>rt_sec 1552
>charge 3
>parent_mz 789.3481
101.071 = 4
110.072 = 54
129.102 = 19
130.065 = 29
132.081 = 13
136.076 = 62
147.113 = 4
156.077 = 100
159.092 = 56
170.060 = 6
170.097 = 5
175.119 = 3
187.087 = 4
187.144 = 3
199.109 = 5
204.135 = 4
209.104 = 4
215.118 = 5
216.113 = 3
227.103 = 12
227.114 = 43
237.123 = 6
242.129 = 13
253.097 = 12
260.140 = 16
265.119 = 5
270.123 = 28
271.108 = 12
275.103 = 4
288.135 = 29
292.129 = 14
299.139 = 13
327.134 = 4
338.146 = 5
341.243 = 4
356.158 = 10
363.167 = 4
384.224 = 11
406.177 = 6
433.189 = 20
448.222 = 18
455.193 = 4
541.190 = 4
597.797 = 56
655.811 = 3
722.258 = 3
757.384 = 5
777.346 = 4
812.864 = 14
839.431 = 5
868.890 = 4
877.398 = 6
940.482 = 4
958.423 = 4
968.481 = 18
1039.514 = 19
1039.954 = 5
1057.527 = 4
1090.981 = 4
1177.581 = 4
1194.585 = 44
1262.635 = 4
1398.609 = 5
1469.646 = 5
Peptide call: WTYYQAEDDPGREQTGLEAH
Certainty: 90%
Elemental formula: C103H144N28O37; Monoisotopic mass: 2365.0247 Da; Bonds covered: 8 of 19; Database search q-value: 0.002; Protein: Lanosterol synthase (Lss, Q8BLN5); Taxon: Mus musculus
What each peak is:
m/z 101.071: imm(Q)
m/z 110.072: imm(H)
m/z 136.076: imm(Y)
m/z 156.077: y1
m/z 159.092: imm(W)
m/z 209.104: y2-H2O
m/z 227.114: y2
m/z 237.123: internal TY-CO
m/z 260.140: a2
m/z 265.119: internal TY
m/z 270.123: b2-H2O
m/z 288.135: b2
m/z 292.129: internal YQ
m/z 299.139: internal YY-CO
m/z 327.134: internal YY
m/z 338.146: y3-H2O
m/z 356.158: y3
m/z 363.167: internal YQA
m/z 433.189: b3-H2O
m/z 455.193: internal YYQ
m/z 597.797: y11²⁺
m/z 777.346: y14²⁺
m/z 812.864: y15²⁺
m/z 958.423: y17²⁺
m/z 1039.954: y18²⁺
m/z 1194.585: y11

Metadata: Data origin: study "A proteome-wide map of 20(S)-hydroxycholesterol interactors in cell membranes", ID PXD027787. The sample is from Mus musculus. A biotinylated, photoreactive chemoproteomics probe mimicking the osteogenic oxysterol 20(S)-hydroxycholesterol was used to map its protein interactors in membranes of living mouse fibroblasts. Probe pulldowns with competition by 20(S)-hydroxycholesterol and related sterols were quantified by TMT multiplexing or label-free analysis. Biotinylated probe pulldowns from NIH3T3 cell lysates; on-bead reduction, alkylation and trypsin digestion; C18 stage-tip desalting; TMT6/TMT10 labelling or label-free; Orbitrap Eclipse with real-time search and Q Exactive HF. Sample details: strain: NIH3T3; material: cell lysate; extract: biotinylated 20(S)-hydroxycholesterol probe pulldown. Peptides were generated by digestion with trypsin. Fragmented using HCD.